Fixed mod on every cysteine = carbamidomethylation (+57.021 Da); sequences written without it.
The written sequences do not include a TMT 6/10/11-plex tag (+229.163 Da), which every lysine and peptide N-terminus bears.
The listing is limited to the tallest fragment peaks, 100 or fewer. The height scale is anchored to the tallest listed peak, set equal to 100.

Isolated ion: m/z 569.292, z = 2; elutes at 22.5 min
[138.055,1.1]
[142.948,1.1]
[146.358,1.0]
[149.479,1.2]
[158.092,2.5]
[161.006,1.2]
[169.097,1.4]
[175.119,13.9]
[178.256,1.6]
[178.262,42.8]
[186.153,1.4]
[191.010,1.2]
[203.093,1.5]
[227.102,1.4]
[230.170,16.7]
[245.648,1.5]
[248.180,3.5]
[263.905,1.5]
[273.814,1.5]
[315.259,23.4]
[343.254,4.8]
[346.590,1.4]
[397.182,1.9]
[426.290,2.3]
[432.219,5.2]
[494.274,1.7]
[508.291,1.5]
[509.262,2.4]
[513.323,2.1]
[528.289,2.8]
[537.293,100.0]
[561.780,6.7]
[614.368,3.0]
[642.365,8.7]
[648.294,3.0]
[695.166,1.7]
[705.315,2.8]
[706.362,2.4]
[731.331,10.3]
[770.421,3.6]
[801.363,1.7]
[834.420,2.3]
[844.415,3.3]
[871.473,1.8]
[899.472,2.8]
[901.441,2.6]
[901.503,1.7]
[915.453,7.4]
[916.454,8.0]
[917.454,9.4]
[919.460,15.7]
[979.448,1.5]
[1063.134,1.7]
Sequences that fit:
1. IM[Oxidation]SEQER, near certain, 98%
Formula: C43[13C]4H81N12[15N]O17S; Matched intensity: 58%; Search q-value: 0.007; Neutral mass: 1136.569 Da
Matched peaks:
158.092 → y1-NH3
175.119 → y1
230.170 → intact tag
315.259 → a1
343.254 → b1
426.290 → b2-CH4SO
432.219 → y3
513.323 → b3-CH4SO
537.293 → prec-CH4SO²⁺
642.365 → b4-CH4SO
648.294 → y5
706.362 → b4
731.331 → y6-CH4SO
770.421 → b5-CH4SO
834.420 → b5
899.472 → b6-CH4SO

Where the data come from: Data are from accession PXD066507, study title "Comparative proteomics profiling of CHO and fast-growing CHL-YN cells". The biological source of the sample is Cricetulus griseus. The digest was prepared with trypsin. Spectra from Orbitrap Fusion Lumos, fragmentation method HCD.